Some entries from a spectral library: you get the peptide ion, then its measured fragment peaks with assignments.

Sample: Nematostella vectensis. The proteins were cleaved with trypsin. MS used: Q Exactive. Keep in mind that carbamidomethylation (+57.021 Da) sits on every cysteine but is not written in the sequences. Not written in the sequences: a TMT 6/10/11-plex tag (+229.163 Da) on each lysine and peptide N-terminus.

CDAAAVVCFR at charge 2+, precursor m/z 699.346
	x=101.12 y=3
	x=110.07 y=9
	x=112.09 y=7 = imm R-NH3
	x=115.09 y=4
	x=116.07 y=4
	x=120.08 y=18 = imm F
	x=133.04 y=16 = imm C(cam)
	x=140.05 y=4
	x=158.09 y=13 = y1-NH3
	x=158.14 y=3
	x=175.12 y=48 = y1
	x=176.16 y=10
	x=188.16 y=10
	x=190.10 y=7
	x=216.12 y=3
	x=229.17 y=5
	x=230.17 y=49 = cleaved tag
	x=248.18 y=2
	x=260.11 y=4 = internal VC
	x=272.17 y=3
	x=280.11 y=12 = internal CF-CO
	x=305.16 y=16 = y2-NH3
	x=308.10 y=6 = internal CF
	x=313.19 y=3 = internal AAAV
	x=322.19 y=10 = y2
	x=329.14 y=4 = internal DAAA
	x=359.67 y=6
	x=362.20 y=13 = a1
	x=376.27 y=5
	x=390.20 y=15 = b1
	x=392.23 y=3
	x=428.21 y=5
	x=433.24 y=5
	x=463.27 y=5
	x=465.19 y=18 = y3-NH3
	x=482.22 y=6 = y3
	x=505.23 y=43 = b2
	x=561.21 y=2
	x=564.26 y=5 = y4-NH3
	x=576.26 y=14 = b3
	x=581.28 y=7 = y4
	x=619.30 y=3 = a4
	x=647.30 y=29 = b4
	x=653.84 y=16
	x=660.28 y=3
	x=680.35 y=5 = y5
	x=718.34 y=64 = b5
	x=751.39 y=10 = y6
	x=789.41 y=5 = a6
	x=817.40 y=53 = b6
	x=822.42 y=11 = y7
	x=893.46 y=57 = y8
	x=916.47 y=21 = b7
	x=985.49 y=5
	x=1008.49 y=18 = y9
	x=1048.51 y=2 = a8
	x=1076.50 y=6 = b8
	x=1148.55 y=3
	x=1149.54 y=7
	x=1168.52 y=15
	x=1222.53 y=7
	x=1239.55 y=38
	x=1240.55 y=100
	x=1379.67 y=9
How sure: secure

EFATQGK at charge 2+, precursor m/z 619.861
	x=100.10 y=2
	x=101.12 y=4
	x=110.07 y=3
	x=136.08 y=2
	x=158.14 y=4
	x=173.15 y=3
	x=175.12 y=3
	x=175.16 y=3
	x=176.16 y=13
	x=186.15 y=2
	x=188.16 y=9
	x=229.17 y=1
	x=230.17 y=81 = cleaved tag
	x=245.18 y=2
	x=247.20 y=3
	x=276.17 y=1
	x=330.23 y=16
	x=330.27 y=1
	x=358.23 y=32
	x=376.27 y=20 = y1
	x=433.30 y=12 = y2
	x=477.32 y=15
	x=478.29 y=3 = a2
	x=505.30 y=8
	x=506.28 y=10 = b2
	x=541.29 y=2
	x=544.33 y=1 = y3-NH3
	x=549.32 y=2 = a3
	x=561.35 y=6 = y3
	x=562.32 y=6
	x=576.31 y=1
	x=577.32 y=9 = b3
	x=587.37 y=3
	x=597.85 y=5
	x=605.36 y=3
	x=606.36 y=7
	x=633.35 y=6
	x=660.35 y=1 = b4-H2O
	x=662.40 y=11 = y4
	x=677.40 y=4
	x=678.36 y=5 = b4
	x=723.38 y=2
	x=733.44 y=7 = y5
	x=734.42 y=18
	x=762.40 y=13
	x=778.43 y=2 = a5
	x=788.41 y=2 = b5-H2O
	x=806.42 y=5 = b5
	x=852.42 y=2
	x=863.44 y=7 = b6
	x=880.51 y=13 = y6
	x=881.49 y=27
	x=924.45 y=3
	x=991.54 y=2
	x=1009.55 y=15
	x=1017.59 y=1
	x=1037.56 y=2
	x=1051.56 y=2
	x=1062.57 y=1
	x=1063.57 y=11
	x=1080.59 y=26
	x=1081.58 y=100
	x=1174.72 y=15
	x=1220.70 y=9
How sure: secure

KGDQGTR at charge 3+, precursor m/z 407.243
	x=101.07 y=2 = imm Q
	x=110.07 y=13
	x=112.09 y=11 = imm R-NH3
	x=113.07 y=4
	x=115.09 y=7
	x=116.07 y=9
	x=156.08 y=6
	x=157.11 y=2 = y1-H2O
	x=158.09 y=18 = y1-NH3
	x=158.14 y=4
	x=175.12 y=40 = y1
	x=175.16 y=2
	x=188.16 y=3
	x=230.17 y=27 = cleaved tag
	x=230.97 y=4
	x=248.18 y=11
	x=259.14 y=4 = y2-NH3
	x=268.94 y=3
	x=316.16 y=3 = y3-NH3
	x=319.22 y=5
	x=333.19 y=4 = y3
	x=376.27 y=3
	x=379.74 y=4
	x=417.22 y=2
	x=430.30 y=2
	x=443.24 y=7 = y4-H2O
	x=444.22 y=6 = y4-NH3
	x=461.24 y=54 = y4
	x=519.27 y=3
	x=531.30 y=22
	x=559.43 y=11 = a1
	x=587.43 y=3 = b1
	x=602.35 y=22
	x=633.29 y=7 = y6
	x=661.47 y=2
	x=687.49 y=7
	x=759.47 y=80 = b3
	x=776.50 y=5
	x=859.54 y=5 = a4
	x=860.48 y=2
	x=876.47 y=3
	x=887.43 y=3
	x=887.53 y=13 = b4
	x=903.46 y=3
	x=905.45 y=17
	x=916.56 y=6 = a5
	x=927.53 y=3 = b5-NH3
	x=944.55 y=23 = b5
	x=962.56 y=2
	x=972.50 y=2
	x=990.55 y=11
	x=999.59 y=3
	x=1001.57 y=6
	x=1017.61 y=14
	x=1027.59 y=5 = b6-H2O
	x=1044.56 y=8
	x=1059.62 y=2
	x=1062.58 y=100
	x=1090.58 y=3
	x=1113.69 y=5
	x=1157.67 y=5
	x=1175.68 y=11
	x=1201.69 y=3
	x=1201.70 y=9
How sure: secure

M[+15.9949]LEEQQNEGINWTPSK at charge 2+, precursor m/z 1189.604
	x=138.05 y=5
	x=140.05 y=21
	x=150.05 y=3
	x=164.05 y=4
	x=168.06 y=6
	x=175.12 y=3
	x=176.16 y=7
	x=182.06 y=3
	x=186.08 y=3
	x=188.16 y=4
	x=204.09 y=4
	x=230.17 y=40 = cleaved tag
	x=248.18 y=3
	x=266.08 y=4
	x=284.09 y=3
	x=285.21 y=4
	x=307.10 y=9
	x=313.21 y=8
	x=325.11 y=7
	x=355.19 y=6
	x=369.21 y=4
	x=376.27 y=20 = y1
	x=377.20 y=6 = b1
	x=426.29 y=5 = b2-CH4SO
	x=463.31 y=4 = y2
	x=473.33 y=3
	x=527.34 y=3
	x=555.33 y=13 = b3-CH4SO
	x=559.35 y=4
	x=560.36 y=100 = y3
	x=617.38 y=3
	x=619.33 y=4 = b3
	x=656.38 y=4
	x=661.41 y=23 = y4
	x=684.37 y=12 = b4-CH4SO
	x=748.37 y=4 = b4
	x=812.43 y=10 = b5-CH4SO
	x=829.46 y=3
	x=847.48 y=11 = y5
	x=876.43 y=3 = b5
	x=940.49 y=8 = b6-CH4SO
	x=961.53 y=15 = y6
	x=1004.49 y=3 = b6
	x=1054.53 y=8 = b7-CH4SO
	x=1114.59 y=3
	x=1131.63 y=9 = y8
	x=1148.60 y=6
	x=1183.57 y=10 = b8-CH4SO
	x=1240.59 y=11 = b9-CH4SO
	x=1260.67 y=3 = y9
	x=1304.60 y=3 = b9
	x=1325.69 y=3
	x=1353.68 y=9 = b10-CH4SO
	x=1374.72 y=3 = y10
	x=1467.72 y=8 = b11-CH4SO
	x=1625.80 y=4
	x=1653.80 y=5 = b12-CH4SO
	x=1723.96 y=5
	x=1737.82 y=3
	x=1754.85 y=7 = b13-CH4SO
	x=2157.07 y=5
	x=2244.12 y=6
	x=2297.17 y=15
	x=2314.20 y=54
How sure: secure

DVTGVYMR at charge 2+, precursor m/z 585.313
	x=100.10 y=3
	x=104.05 y=25 = imm M
	x=110.07 y=15
	x=112.09 y=13 = imm R-NH3
	x=115.09 y=8
	x=116.07 y=12
	x=120.08 y=5
	x=136.08 y=64 = imm Y
	x=157.11 y=5 = y1-H2O
	x=158.09 y=21 = y1-NH3
	x=158.14 y=3
	x=174.07 y=11
	x=175.12 y=94 = y1
	x=176.16 y=8
	x=184.17 y=3
	x=188.16 y=9
	x=219.11 y=4
	x=230.17 y=49 = cleaved tag
	x=247.20 y=6
	x=258.14 y=5 = internal VTG
	x=267.11 y=12 = internal YM-CO
	x=273.21 y=11
	x=289.13 y=21 = y2-NH3
	x=295.11 y=6 = internal YM
	x=306.16 y=6 = y2
	x=315.26 y=3
	x=320.16 y=3 = internal GVY
	x=343.25 y=5
	x=345.20 y=37 = b1
	x=351.20 y=3
	x=367.23 y=3
	x=369.19 y=3
	x=376.27 y=14
	x=386.26 y=3
	x=416.27 y=7 = a2
	x=444.26 y=12 = b2
	x=452.19 y=13 = y3-NH3
	x=469.22 y=4 = y3
	x=516.28 y=3
	x=517.32 y=3 = a3
	x=523.32 y=7
	x=534.30 y=4
	x=545.31 y=9 = b3
	x=553.29 y=6
	x=558.30 y=3
	x=563.30 y=8
	x=576.30 y=6 = parent-H2O^2+
	x=602.33 y=49 = b4
	x=625.31 y=7 = y5
	x=662.33 y=5
	x=673.40 y=27 = a5
	x=701.40 y=69 = b5
	x=726.36 y=16 = y6
	x=781.40 y=5
	x=784.47 y=3
	x=825.42 y=52 = y7
	x=836.47 y=9 = a6
	x=864.46 y=37 = b6
	x=892.38 y=3
	x=940.45 y=14
	x=968.46 y=5
	x=994.45 y=6
	x=1011.48 y=34
	x=1012.48 y=100
How sure: secure